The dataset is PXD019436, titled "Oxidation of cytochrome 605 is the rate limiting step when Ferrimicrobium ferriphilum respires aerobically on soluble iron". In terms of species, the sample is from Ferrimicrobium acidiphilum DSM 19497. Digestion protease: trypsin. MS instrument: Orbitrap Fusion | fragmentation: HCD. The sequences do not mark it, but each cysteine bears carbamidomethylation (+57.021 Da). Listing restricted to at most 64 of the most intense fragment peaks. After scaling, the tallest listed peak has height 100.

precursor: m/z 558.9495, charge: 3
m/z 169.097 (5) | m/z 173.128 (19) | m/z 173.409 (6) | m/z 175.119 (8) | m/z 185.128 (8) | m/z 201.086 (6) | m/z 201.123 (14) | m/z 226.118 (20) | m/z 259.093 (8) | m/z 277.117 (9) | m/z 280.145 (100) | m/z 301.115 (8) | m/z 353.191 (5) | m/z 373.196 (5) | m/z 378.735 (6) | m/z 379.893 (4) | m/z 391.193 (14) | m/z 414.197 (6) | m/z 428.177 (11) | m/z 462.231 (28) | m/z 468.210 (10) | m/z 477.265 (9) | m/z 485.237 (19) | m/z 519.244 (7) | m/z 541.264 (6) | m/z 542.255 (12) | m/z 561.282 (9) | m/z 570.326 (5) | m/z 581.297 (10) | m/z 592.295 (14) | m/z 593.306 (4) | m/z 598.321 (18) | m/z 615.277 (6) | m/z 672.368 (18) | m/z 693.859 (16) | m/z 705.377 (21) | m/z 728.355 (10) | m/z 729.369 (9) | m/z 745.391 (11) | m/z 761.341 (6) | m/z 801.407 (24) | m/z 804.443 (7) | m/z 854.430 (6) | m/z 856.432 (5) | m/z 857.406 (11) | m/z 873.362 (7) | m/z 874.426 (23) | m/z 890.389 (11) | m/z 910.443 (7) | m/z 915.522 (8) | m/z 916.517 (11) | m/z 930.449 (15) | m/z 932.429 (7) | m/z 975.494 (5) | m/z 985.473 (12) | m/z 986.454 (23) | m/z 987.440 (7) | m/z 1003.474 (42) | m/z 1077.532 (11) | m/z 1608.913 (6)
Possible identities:
1) IANGEIFEQ(deam)IPASER (0.99)
Calculated monoisotopic mass: 1673.8261 Da | Error: +0.4 ppm | Backbone bonds with an ion: 10 of 14
Peak identities: 175.119 -> y1 +R, 391.193 -> y3 +SE, 462.231 -> y4 +A, 280.145 -> y5^2 +P, 672.368 -> y6 +I, 801.407 -> y7 +Q(deam), 930.449 -> y8 +E, 1077.532 -> y9 +F, 185.128 -> b2 +IA, 485.237 -> b5 +NGE, 598.321 -> b6 +I, 745.391 -> b7 +F, 874.426 -> b8 +E, 1003.474 -> b9 +Q(deam), 542.255 -> y5-17, 468.210 -> b5-17, 581.297 -> b6-17, 728.355 -> b7-17, 857.406 -> b8-17, 985.473 -> b9-18, 986.454 -> b9-17, 570.326 -> a6, 169.097 -> internal-PA, 259.093 -> internal-EQ(deam), 277.117 -> internal-FE, 301.115 -> internal-NGE, 414.197 -> internal-NGEI, 519.244 -> internal-EIFE